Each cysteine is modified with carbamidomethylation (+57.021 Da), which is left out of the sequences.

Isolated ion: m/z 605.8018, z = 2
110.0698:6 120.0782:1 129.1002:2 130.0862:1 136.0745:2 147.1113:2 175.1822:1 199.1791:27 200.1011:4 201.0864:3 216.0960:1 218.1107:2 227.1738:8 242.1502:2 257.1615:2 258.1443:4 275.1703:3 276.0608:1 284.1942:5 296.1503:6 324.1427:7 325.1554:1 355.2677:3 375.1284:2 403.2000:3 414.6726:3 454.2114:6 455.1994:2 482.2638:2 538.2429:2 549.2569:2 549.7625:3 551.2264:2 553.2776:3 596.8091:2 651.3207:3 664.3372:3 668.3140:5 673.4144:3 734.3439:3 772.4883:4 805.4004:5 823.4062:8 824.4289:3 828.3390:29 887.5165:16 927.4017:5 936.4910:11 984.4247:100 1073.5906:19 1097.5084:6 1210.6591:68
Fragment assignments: F immonium 120.0782 | y1-H2O 129.1002 | y1-NH3 130.0862 | y1 147.1113 | a2 199.1791 | b2 227.1738 | b3 284.1942 | y6 2+ 414.6726 | y3 454.2114 | y7-H2O 2+ 455.1994 | y9 2+ 549.2569 | y4 553.2776 | y5 668.3140 | y6 828.3390 | y7 927.4017 | y8 984.4247 | y9 1097.5084
First choice: IIGVCDVCFK - near certain, 99%
Calculated mass: 1209.5886 Da
Explained intensity: 50%
Protein match: Eukaryotic translation initiation factor 3 subunit M (eIF3m, Q7JVI3)
Position in protein: 46-55
Observed mass: 1209.589 Da
Order not shown by the fragments: C8-F9
Looks chimeric with: HWDVLTAIQK (2+, m/z 605.83): y2 275.1703 | b2 324.1427 | b4 538.2429 | b5 651.3207 | y7 772.4883 | b7 823.4062 | y8 887.5165 | b8 936.4910 | y9 1073.5906

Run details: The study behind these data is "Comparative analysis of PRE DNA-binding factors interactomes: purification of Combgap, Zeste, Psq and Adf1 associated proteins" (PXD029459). organism=Drosophila melanogaster. Recorded for this sample: strain: S2 cells; material: nuclear extract; extract: immunoprecipitation eluate. enzyme=trypsin. Mass spectrometer: Orbitrap Fusion Lumos.